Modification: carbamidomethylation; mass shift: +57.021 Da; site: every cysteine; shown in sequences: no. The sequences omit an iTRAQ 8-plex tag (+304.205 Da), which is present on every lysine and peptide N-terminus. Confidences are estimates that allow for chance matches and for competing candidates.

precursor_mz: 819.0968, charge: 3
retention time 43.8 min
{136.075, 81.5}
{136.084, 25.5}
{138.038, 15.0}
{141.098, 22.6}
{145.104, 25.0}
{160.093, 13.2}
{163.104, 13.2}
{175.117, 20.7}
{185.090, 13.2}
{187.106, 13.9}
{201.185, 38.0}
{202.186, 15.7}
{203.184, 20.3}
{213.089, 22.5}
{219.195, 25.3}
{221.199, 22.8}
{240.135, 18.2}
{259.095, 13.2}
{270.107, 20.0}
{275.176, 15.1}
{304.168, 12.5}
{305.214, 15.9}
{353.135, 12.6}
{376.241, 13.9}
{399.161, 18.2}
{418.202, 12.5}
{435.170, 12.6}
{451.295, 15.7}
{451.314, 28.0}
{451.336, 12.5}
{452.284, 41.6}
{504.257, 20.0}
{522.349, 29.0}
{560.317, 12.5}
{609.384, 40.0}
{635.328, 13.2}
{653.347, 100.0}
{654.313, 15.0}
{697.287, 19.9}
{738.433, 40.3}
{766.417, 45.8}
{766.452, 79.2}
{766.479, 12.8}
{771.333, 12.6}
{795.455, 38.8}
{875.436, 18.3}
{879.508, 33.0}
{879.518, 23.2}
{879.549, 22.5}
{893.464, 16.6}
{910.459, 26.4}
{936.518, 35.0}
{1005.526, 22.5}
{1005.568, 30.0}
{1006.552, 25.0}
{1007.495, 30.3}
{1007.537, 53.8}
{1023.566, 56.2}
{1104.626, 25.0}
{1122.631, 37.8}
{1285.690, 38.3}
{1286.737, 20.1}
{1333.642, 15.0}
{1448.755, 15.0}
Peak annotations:
m/z 136.075: imm Y
m/z 187.106: internal SV
m/z 270.107: internal PDG
m/z 451.314: y1
m/z 452.284: b1
m/z 504.257: y7(2+)
m/z 522.349: y2
m/z 609.384: y3
m/z 635.328: b3-H2O
m/z 653.347: b3
m/z 738.433: y4
m/z 766.452: b4
m/z 795.455: y5
m/z 879.518: b5
m/z 893.464: y6-NH3
m/z 910.459: y6
m/z 1005.568: b7-H2O
m/z 1006.552: b7-NH3
m/z 1007.537: y7
m/z 1023.566: b7
m/z 1104.626: b8-H2O
m/z 1122.631: b8
m/z 1285.690: b9
m/z 1333.642: y9
m/z 1448.755: b10
Top hit: FSNLIGSVYYPDGESAK
How sure: 99%
Runners-up: none
PTMs: only the fixed ones
Calculated mass: 2454.2892 Da
Bond coverage: 14 of 16
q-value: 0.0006
Measured neutral mass: 2454.269 Da
Order not shown by the fragments: S2-N3, G6-S7

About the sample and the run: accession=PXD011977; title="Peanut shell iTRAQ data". Biological source: Arachis hypogaea. The protein sample was treated with trypsin for digestion. MS instrument: TripleTOF 5600.